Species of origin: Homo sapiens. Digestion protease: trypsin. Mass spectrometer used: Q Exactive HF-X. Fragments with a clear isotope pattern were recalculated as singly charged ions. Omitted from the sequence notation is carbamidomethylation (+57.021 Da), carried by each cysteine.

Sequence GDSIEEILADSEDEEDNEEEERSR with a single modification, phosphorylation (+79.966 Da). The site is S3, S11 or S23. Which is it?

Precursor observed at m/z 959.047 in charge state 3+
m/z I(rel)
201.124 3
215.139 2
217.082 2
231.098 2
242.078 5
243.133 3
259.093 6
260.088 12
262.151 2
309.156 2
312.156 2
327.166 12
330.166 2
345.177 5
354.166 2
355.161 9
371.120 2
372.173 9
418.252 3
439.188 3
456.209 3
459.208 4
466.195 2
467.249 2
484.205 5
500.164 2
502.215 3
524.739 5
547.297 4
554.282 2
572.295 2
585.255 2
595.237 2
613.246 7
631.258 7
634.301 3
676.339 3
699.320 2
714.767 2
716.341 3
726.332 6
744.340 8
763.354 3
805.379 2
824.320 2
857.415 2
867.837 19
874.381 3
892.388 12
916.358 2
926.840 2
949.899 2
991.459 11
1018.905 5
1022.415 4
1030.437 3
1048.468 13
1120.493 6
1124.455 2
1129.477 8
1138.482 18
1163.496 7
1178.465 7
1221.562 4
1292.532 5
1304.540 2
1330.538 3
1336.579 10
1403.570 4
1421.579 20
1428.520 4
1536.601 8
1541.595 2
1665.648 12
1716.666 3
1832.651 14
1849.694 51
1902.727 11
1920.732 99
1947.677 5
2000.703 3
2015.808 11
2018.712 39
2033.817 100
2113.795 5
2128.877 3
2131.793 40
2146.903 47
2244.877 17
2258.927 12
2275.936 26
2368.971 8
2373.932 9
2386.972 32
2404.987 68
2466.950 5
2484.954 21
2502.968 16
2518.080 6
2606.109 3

Site = S11; peptide = GDSIEEILADS[Phospho]EDEEDNEEEERSR. When tested against y16 at 2018.712, y17 at 2131.793 and y18 at 2244.877, the placement at S11 holds and the placement at S3 does not. The ion evidence from y8 at 1048.468, y11 at 1421.579 and y13 at 1665.648 matches a modified S11 and not a modification on S23.

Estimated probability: 99%
Assigned peaks: 201.124 [int(SI)] | 215.139 [int(IE-CO)] | 231.098 [int(EE-CO)] | 242.078 [b3-H2O] | 243.133 [int(IE)] | 259.093 [int(EE)] | 260.088 [b3] | 262.151 [y2] | 312.156 [int(SIE-H2O)] | 330.166 [int(SIE)] | 355.161 [b4-H2O] | 418.252 [y3] | 459.208 [int(SIEE)] | 484.205 [b5-H2O] | 502.215 [b5] | 524.739 [y8++] | 547.297 [y4] | 613.246 [b6-H2O] | 631.258 [b6] | 676.339 [y5] | 726.332 [b7-H2O] | 744.340 [b7] | 805.379 [y6] | 824.320 [y13-H2O++] | 867.837 [y14-H3PO4++] | 1048.468 [y8] | 1138.482 [y19-H3PO4++] | 1163.496 [y9] | 1178.465 [y19-H2O++] | 1292.532 [y10] | 1403.570 [y11-H2O] | 1421.579 [y11] | 1536.601 [y12] | 1665.648 [y13] | 1832.651 [y14] | 1849.694 [y15-H3PO4] | 1920.732 [y16-H3PO4] | 1947.677 [y15] | 2000.703 [y16-H2O] | 2018.712 [y16] | 2033.817 [y17-H3PO4] | 2113.795 [y17-H2O] | 2131.793 [y17] | 2146.903 [y18-H3PO4] | 2244.877 [y18] | 2275.936 [y19-H3PO4] | 2373.932 [y19] | 2404.987 [y20-H3PO4] | 2484.954 [y20-H2O] | 2502.968 [y20] | 2518.080 [y21-H3PO4]